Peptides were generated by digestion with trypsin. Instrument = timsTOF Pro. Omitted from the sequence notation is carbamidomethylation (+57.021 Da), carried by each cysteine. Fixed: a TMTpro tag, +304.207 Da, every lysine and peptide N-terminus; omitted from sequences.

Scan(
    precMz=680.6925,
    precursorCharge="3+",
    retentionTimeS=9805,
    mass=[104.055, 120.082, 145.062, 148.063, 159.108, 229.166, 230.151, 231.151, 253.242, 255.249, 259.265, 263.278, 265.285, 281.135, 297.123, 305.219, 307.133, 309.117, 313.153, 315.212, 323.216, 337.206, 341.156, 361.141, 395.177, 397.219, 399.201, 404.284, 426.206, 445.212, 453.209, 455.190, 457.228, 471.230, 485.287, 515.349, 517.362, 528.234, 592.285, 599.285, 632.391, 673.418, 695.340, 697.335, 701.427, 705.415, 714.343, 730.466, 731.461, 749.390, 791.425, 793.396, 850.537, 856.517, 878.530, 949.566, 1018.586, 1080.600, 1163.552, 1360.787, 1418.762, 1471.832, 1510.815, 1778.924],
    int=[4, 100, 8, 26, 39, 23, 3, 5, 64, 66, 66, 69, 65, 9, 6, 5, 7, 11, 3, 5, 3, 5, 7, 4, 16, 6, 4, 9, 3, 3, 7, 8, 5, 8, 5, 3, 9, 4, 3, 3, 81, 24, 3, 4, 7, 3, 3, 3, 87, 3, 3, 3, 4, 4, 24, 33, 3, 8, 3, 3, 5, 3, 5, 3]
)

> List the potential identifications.
VIDVFAMPQSGTGVSVE, near certain

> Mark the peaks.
{"imm. M": 104.055, "imm. F": 120.082, "y1": 148.063, "b1": 404.284, "b2": 517.362, "b3": 632.391, "b4": 731.461, "a5": 850.537, "b5": 878.530, "b6": 949.566, "b7": 1080.600}

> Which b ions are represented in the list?
b1, b2, b3, b4, b5, b6 and b7.